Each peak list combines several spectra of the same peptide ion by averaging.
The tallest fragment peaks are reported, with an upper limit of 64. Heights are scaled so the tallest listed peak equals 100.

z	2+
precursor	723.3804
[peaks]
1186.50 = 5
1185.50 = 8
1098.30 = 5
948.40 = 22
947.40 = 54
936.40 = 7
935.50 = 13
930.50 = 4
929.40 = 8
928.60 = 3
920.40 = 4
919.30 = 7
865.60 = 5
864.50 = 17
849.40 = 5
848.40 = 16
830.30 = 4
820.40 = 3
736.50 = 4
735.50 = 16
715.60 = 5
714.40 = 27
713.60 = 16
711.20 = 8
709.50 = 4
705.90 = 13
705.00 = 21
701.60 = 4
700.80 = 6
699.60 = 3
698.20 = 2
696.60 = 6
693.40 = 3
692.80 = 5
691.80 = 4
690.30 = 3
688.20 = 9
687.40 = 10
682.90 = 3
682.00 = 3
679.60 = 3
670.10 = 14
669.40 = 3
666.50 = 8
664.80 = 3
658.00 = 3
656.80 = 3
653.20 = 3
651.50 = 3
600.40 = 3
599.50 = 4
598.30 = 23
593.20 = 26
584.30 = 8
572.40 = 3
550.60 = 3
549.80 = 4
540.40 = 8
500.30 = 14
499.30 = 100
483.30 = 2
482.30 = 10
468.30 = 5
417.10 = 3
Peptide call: IFSYAEHVPLNR
Posterior probability: 99%
Other possibilities: none
Modified residues: none | Calculated mass: 1444.7463 Da | Explained intensity: 65% | Bond coverage: 6 of 11 | Protein match: Probable sulfite reductase [NADPH] flavoprotein component (SPCC584.01c, Q09878)
Interpreted peaks: 499.30 is y4; 598.30 is y5; 735.50 is y6; 864.50 is y7; 935.50 is y8; 1185.50 is y10; 593.20 is y10²⁺; 711.20 is b6; 848.40 is b7; 947.40 is b8; 482.30 is y4-NH3; 584.30 is y10-H2O²⁺; 693.40 is b6-H2O; 830.30 is b7-H2O; 929.40 is b8-H2O; 714.40 is precursor-H2O²⁺; 500.30 is y4 isotope; 736.50 is y6 isotope; 849.40 is b7 isotope; 865.60 is y7 isotope; 930.50 is b8-H2O isotope; 936.40 is y8 isotope; 948.40 is b8 isotope; 1186.50 is y10 isotope

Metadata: Biological source: Schizosaccharomyces pombe. The experiment used CID for fragmentation. Fragment m/z values are accurate only to about 0.5.